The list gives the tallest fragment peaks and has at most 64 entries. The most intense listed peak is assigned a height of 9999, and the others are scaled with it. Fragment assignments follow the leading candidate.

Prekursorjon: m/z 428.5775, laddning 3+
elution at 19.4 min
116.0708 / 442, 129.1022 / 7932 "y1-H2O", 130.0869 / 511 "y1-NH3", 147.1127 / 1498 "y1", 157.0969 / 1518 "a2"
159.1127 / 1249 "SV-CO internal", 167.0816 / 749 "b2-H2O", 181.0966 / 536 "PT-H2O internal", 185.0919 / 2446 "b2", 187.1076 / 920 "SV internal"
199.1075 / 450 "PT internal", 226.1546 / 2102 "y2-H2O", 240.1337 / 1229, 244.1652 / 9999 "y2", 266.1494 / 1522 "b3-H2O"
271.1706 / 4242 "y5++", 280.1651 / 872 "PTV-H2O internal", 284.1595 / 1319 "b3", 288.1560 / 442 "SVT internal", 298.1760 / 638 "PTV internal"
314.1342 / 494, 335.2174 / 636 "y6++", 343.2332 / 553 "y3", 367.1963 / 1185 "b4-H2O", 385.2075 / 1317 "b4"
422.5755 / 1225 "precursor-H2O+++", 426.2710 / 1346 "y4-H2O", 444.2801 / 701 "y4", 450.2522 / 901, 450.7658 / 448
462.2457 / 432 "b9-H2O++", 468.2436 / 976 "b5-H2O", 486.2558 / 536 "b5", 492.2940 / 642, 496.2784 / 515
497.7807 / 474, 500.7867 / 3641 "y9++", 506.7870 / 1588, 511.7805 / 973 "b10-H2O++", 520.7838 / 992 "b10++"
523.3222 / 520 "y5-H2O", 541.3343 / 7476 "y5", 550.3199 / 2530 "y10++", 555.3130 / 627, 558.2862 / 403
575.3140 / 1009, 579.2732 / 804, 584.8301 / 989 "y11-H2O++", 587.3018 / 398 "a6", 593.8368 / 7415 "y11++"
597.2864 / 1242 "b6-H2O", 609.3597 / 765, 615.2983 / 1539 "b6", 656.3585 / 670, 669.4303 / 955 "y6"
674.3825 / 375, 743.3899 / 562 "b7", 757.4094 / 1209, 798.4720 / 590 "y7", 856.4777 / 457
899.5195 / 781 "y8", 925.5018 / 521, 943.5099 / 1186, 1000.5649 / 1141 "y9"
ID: PSVTTEKPTVPK [99%]
Mods: none | Chemical formula: C57H98N14O19 | Calculated monoisotopic mass: 1282.7133 Da | Mass error: -2.0 ppm | Intensity explained: 84% | Neutral mass: 1282.711 Da | Residues the ladder does not order: none

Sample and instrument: Peptides were fragmented with HCD. Material: synthetic peptides.